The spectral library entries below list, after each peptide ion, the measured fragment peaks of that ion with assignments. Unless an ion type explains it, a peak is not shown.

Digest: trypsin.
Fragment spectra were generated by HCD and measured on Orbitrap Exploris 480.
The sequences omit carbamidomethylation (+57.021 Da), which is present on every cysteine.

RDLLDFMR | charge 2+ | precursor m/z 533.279
120.081	100	imm(F)
157.108	6	y1-H2O
158.093	10	y1-NH3
175.119	52	y1
199.180	6	internal LL-CO
201.123	11	internal DL-CO
227.175	4	internal LL
229.119	5	internal DL
255.109	5	b2-NH3
272.133	11	b2
289.133	7	y2-NH3
453.228	34	y3
470.305	3	a4
481.271	3	b4-NH3
498.300	4	b4
524.766	33	parent-NH3²⁺
568.247	6	y4
596.310	17	b5-NH3
613.330	54	b5
743.370	4	b6-NH3
760.395	15	b6
794.423	15	y6
892.432	6	y7-NH3
909.447	10	y7
Match probability: 99%